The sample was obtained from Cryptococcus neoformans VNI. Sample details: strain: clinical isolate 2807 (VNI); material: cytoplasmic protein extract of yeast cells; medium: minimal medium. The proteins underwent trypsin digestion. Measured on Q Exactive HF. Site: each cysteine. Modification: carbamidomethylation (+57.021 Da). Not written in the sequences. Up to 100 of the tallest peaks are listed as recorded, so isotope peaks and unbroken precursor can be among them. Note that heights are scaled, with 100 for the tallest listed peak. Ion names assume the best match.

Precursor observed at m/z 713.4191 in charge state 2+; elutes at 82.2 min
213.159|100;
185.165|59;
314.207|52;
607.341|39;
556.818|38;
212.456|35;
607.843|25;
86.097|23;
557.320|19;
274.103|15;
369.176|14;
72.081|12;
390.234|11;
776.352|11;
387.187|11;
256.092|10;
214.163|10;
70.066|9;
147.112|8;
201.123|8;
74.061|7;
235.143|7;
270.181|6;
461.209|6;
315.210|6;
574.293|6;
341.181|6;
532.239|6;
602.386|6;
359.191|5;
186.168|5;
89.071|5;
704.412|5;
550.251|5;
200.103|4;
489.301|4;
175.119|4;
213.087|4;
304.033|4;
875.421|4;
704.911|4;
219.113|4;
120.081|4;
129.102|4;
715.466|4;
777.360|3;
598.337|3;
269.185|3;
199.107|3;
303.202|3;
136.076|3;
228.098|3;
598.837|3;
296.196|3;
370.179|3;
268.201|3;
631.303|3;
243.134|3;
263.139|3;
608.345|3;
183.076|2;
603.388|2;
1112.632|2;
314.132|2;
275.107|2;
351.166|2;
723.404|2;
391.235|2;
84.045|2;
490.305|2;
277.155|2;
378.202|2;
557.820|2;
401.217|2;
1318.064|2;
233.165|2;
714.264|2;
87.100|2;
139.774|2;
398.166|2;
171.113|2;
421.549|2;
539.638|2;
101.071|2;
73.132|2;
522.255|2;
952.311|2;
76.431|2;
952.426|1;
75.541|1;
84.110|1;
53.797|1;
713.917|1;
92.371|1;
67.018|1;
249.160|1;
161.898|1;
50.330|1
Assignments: [(70.066, "P immonium"), (72.081, "V immonium"), (74.061, "T immonium"), (84.045, "Q-NH3 immonium"), (86.097, "L/I immonium"), (87.100, "L/I immonium M+1"), (101.071, "Q immonium"), (129.102, "y1-H2O"), (147.112, "y1"), (171.113, "internal-TP-CO"), (185.165, "a2"), (186.168, "a2 M+1"), (199.107, "internal-TP"), (201.123, "internal-VT"), (213.087, "internal-PD"), (213.159, "b2"), (214.163, "b2 M+1"), (296.196, "b3-H2O"), (303.202, "y3"), (314.132, "internal-TPD"), (314.207, "b3"), (315.210, "b3 M+1"), (390.234, "y4"), (391.235, "y4 M+1"), (398.166, "internal-PDGQ"), (489.301, "y5"), (490.305, "y5 M+1"), (556.818, "y11++"), (557.320, "y11++ M+1"), (557.820, "y11++ M+2"), (598.337, "y12-H2O++"), (598.837, "y12-H2O++ M+1"), (602.386, "y6"), (603.388, "y6 M+1"), (607.341, "y12++"), (607.843, "y12++ M+1"), (608.345, "y12++ M+2"), (704.412, "prec-H2O++"), (704.911, "prec-H2O++ M+1"), (715.466, "y7"), (1112.632, "y11")]
Rank 1: LVTPDGQILVSGVK
Confidence: secure, 99%
Molecular formula: C64H112N16O20 | Intensity explained: 67% | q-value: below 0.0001 | Protein match: Glutamate carboxypeptidase (CNAG_00176, J9VDE9) | Position in protein: 251-264 | Taxon: Cryptococcus neoformans